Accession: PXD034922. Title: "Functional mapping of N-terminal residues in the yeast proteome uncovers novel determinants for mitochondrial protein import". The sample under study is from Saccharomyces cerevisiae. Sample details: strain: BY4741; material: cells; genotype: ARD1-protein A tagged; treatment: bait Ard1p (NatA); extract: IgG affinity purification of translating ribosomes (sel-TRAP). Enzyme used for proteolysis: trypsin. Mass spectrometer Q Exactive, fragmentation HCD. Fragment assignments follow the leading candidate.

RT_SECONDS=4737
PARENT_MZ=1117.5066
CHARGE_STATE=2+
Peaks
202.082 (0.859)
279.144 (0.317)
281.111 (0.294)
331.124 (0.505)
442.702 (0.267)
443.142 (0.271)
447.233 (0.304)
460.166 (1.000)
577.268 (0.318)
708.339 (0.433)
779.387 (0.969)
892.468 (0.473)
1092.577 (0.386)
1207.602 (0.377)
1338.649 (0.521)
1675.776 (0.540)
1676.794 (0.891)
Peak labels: 447.233: y3+ +NWK, 708.339: y5+ +NF, 779.387: y6+ +A, 892.468: y7+ +I, 1092.577: y9+ +TV, 1207.602: y10+ +D, 1338.649: y11+ +M, 1675.776: y14+ +SSY, 202.082: b2+ +SN, 331.124: b3+ +E, 460.166: b4+ +E, 577.268: y4-NH3+, 443.142: b4-NH3+
Top candidate: SNEEVSSYMDTVIANFNWK, secure
Mods: none | Formula: C98H144N24O34S | Precursor mass error: -0.5 ppm | Share of listed intensity explained: 80% | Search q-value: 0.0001 | Source protein: Uncharacterized protein YIL161W (YIL161W, P40449) | Species: Saccharomyces cerevisiae | Measured neutral mass: 2232.999 Da | Residues the ladder does not order: S1-N2, S6-Y8, T11-V12, N15-F16, N17-K19